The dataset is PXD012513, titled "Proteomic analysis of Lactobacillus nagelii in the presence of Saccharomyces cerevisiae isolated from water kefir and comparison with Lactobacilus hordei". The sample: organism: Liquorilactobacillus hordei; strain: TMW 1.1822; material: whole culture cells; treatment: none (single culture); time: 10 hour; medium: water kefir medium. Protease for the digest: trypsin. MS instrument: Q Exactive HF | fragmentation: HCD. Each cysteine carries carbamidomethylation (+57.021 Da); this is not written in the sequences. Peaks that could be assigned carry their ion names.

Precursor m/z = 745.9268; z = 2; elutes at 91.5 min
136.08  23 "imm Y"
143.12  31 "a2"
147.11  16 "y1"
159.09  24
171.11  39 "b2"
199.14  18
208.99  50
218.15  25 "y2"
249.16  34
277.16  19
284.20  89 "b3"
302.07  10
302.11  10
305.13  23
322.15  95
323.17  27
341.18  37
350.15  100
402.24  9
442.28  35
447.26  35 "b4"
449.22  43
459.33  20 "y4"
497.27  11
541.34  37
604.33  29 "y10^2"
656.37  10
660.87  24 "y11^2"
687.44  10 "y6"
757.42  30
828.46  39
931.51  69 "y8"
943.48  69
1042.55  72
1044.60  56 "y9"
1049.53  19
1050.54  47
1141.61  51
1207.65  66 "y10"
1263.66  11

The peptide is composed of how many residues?
The peptide has 13 residues.

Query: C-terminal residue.
Lysine (K).

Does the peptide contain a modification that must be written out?
No, there is none to report.

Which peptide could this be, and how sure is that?
* GIIYIDEIDKIAK: 0.99
Apparently also in the isolation window: WYVVDATDVPLGR (2+), giving b2 350.15, y4 442.28, b3 449.22, y5 541.34, y6 656.37, y7 757.42, y8 828.46, y9 943.48, y10 1042.55, y11 1141.61